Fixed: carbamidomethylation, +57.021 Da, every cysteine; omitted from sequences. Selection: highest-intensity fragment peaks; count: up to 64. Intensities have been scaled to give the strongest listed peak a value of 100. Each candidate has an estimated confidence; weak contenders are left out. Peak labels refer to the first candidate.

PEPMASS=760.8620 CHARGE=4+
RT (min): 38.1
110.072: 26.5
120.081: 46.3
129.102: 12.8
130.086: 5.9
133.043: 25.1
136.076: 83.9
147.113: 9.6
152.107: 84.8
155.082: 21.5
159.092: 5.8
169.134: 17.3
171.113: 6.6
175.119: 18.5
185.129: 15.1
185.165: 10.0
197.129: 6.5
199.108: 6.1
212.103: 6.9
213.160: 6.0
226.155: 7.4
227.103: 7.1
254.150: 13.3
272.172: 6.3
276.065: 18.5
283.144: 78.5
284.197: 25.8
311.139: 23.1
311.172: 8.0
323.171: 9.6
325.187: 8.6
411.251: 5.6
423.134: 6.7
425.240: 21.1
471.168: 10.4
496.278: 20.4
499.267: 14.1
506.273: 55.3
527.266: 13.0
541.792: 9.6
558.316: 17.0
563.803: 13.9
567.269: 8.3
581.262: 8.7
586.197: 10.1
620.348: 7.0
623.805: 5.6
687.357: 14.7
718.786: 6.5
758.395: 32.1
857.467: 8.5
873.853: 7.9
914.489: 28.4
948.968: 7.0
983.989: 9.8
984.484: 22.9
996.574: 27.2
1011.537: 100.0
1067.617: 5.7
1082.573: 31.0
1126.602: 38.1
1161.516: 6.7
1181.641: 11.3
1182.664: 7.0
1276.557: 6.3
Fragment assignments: y_1+ +R 175.119 | y_3+ +HV 411.251 | y_4+ +F 558.316 | y_5+ +E 687.357 | y_6+ +A 758.395 | y_7+ +V 857.467 | y_8+ +G 914.489 | y_9+ +P 1011.537 | y_9++ 506.273 | y_10+ +A 1082.573 | y_10++ 541.792 | y_11+ +V 1181.641 | b_2+ +YF 311.139 | b_3+ +C 471.168 | b_4+ +D 586.197 | b_14++ 873.853 | a_2+ 283.144 | PG internal 155.082 | PV-CO internal 169.134 | VA internal 171.113 | IV-CO internal 185.165 | PV internal 197.129 | PE-CO internal 199.108 | IV internal 213.160 | K[Crotonyl]G-CO internal 226.155 | PE internal 227.103 | K[Crotonyl]G internal 254.150 | CD internal 276.065 | IVA internal 284.197 | VAPG internal 325.187 | FCD internal 423.134 | K[Crotonyl]GCI internal 527.266 | imm H 110.072 | imm F 120.081 | imm C(cam) 133.043 | imm Y 136.076
Candidate sequences:
  YFCDPVMGHPEK[Crotonyl]GCIVAPGVAEFHVR: very strong
Modifications: crotonylation on K12 | Molecular formula: C137H202N36O37S3 | Theoretical neutral mass: 3039.4194 Da | Intensity explained: 67% | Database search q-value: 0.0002 | Protein: Pyridoxal kinase PdxY (pdxY, Q8X649) | Protein's organism: Escherichia coli | Measured neutral mass: 3039.419 Da | Residues whose order the peaks leave open: Y1-F2, P5-C14, H24-V25

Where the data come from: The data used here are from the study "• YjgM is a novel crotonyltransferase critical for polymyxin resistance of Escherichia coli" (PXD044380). The biological material was derived from Escherichia coli. Whole-cell protein digested with trypsin; crotonyl-lysine peptides enriched with anti-crotonyl resin; nanoLC on a 15 cm C18 column with a 40 min gradient; NSI Q Exactive Plus MS/MS. Recorded for this sample: material: whole-cell protein; genotype: wild type; extract: crotonyl-lysine peptide enrichment. The digestion used trypsin. Fragment ions were generated by HCD.